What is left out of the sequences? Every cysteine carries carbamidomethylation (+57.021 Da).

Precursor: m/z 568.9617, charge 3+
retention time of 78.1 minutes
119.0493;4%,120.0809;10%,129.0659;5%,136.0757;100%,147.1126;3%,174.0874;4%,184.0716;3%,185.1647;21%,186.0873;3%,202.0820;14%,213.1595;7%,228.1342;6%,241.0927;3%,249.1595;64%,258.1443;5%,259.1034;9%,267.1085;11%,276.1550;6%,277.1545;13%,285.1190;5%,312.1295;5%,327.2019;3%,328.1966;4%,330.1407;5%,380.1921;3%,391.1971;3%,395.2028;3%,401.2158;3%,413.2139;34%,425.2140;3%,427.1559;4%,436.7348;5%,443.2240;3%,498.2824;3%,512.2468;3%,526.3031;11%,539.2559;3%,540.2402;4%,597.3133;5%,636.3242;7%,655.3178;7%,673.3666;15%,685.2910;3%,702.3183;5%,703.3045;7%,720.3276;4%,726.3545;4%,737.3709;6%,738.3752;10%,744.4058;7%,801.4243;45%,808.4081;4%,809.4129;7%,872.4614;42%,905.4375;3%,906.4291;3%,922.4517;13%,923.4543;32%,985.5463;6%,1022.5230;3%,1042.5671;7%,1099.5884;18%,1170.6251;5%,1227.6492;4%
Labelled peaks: y1 +K (147.1126); y2 +E (276.1550); y3 +H (413.2139); y4 +I (526.3031); y5 +F (673.3666); y6 +A (744.4058); y7 +G (801.4243); y7++ (401.2158); y8 +A (872.4614); y8++ (436.7348); y9 +L (985.5463); y10 +G (1042.5671); y11 +G (1099.5884); y12 +A (1170.6251); y13 +G (1227.6492); b2 +YL (277.1545); b3 +N (391.1971); b8 (720.3276); y2-H2O (258.1443); y3-H2O (395.2028); b8-H2O (702.3183); b8-NH3 (703.3045); a2 (249.1595); internal GA (129.0659); internal NS-CO (174.0874); internal NS-H2O (184.0716); internal GAG (186.0873); internal NS (202.0820); internal LN (228.1342); internal NSG-H2O (241.0927); internal NSG (259.1034); internal HE (267.1085); internal NSGA (330.1407); internal IHE (380.1921); imm(F) (120.0809); imm(Y) (136.0757)
ID: YLNSGAGGLAGAFIHEK
Chance of being right: 0.99
Mods: none
Theoretical neutral mass: 1703.8631 Da
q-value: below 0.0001
Neutral mass: 1703.863 Da
Likely also present: IVNATGFWAR, charge 2, m/z 567.81; its peaks: b2 (213.1595); b3 (327.2019); y5 (636.3242); y6 (737.3709); y7 (808.4081); y8 (922.4517)

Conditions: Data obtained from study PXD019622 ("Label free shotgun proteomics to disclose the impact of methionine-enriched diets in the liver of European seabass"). This sample is of Dicentrarchus labrax origin. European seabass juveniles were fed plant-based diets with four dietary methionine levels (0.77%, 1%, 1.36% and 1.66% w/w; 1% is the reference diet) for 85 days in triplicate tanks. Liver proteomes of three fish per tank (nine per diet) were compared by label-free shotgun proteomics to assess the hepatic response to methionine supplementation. Experimental condition: material: liver; time: 85 days of feeding. Protease: trypsin. Spectra from Q Exactive.